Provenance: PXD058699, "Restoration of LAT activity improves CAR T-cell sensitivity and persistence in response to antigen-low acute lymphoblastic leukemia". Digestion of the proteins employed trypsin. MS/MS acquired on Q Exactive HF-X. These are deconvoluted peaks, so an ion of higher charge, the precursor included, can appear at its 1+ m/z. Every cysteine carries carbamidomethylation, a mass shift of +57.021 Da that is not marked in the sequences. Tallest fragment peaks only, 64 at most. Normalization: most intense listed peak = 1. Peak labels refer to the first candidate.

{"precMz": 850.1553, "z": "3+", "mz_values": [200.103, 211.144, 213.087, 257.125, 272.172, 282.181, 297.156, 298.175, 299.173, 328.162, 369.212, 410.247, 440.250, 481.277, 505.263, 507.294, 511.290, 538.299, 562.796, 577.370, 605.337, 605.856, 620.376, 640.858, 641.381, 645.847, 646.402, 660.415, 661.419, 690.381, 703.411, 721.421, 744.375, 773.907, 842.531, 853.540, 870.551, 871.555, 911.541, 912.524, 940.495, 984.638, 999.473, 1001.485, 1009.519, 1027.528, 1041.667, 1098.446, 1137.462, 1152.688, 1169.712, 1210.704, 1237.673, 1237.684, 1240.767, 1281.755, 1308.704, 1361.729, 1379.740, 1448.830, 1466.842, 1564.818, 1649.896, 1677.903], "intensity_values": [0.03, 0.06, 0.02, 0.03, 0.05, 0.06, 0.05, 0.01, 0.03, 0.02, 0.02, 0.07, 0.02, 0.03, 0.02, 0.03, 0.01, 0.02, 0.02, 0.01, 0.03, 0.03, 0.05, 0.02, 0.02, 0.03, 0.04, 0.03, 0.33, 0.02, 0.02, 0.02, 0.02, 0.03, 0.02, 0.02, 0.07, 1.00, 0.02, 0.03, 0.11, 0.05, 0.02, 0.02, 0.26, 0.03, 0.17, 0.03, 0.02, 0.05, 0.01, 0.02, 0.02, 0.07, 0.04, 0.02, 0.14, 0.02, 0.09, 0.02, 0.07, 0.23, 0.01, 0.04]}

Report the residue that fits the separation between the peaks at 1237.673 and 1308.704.
Subtraction gives 71.031, which matches the residue mass of alanine (A) (71.037).

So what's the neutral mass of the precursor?
The expression (m/z − 1.00728) × 3 evaluates to 2547.444 Da.

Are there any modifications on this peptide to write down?
Yes, the peptide is modified: a heavy SILAC label on R5, phosphorylation on S6 and a SILAC label on K24.

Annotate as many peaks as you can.
AQ internal 200.103; PL internal 211.144; AQG internal 257.125; PLA internal 282.181; PAQ internal 297.156; SPL internal 298.175; QGI internal 299.173; AAQG internal 328.162; SPLA internal 369.212; PLAAQ internal 481.277; b9-H2O++ 505.263; PLPAQ internal 507.294; PAQLT internal 511.290; PLAAQG internal 538.299; b10++ 562.796; b5+ 577.370; PLPAQL internal 620.376; b13-H3PO4++ 641.381; b12-H2O++ 645.847; b6-H3PO4+ 646.402; y6+ 661.419; b6+ 744.375; b15-H2O++ 773.907; y8-H2O+ 853.540; y8+ 871.555; b8+ 940.495; y9+ 984.638; b9-H2O+ 1009.519; b9+ 1027.528; y10+ 1041.667; y11-NH3+ 1152.688; y11+ 1169.712; b11+ 1237.673; y12+ 1240.767; b13-H3PO4+ 1281.755; b12+ 1308.704; b13-H2O+ 1361.729; b13+ 1379.740; b15-H3PO4+ 1466.842; b15+ 1564.818; b16+ 1677.903

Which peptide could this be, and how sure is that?
LSLTR(+6.02)S(+79.97)PVSPLAAQGIPLPAQLTK(+4.03) (90%); else LS(+79.97)LTR(+6.02)SPVSPLAAQGIPLPAQLTK(+4.03) (5%)

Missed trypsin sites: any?
No site was missed.

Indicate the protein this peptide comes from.
BTB/POZ domain-containing protein KCTD15 (KCTD15, Q96SI1), residues 30 to 53.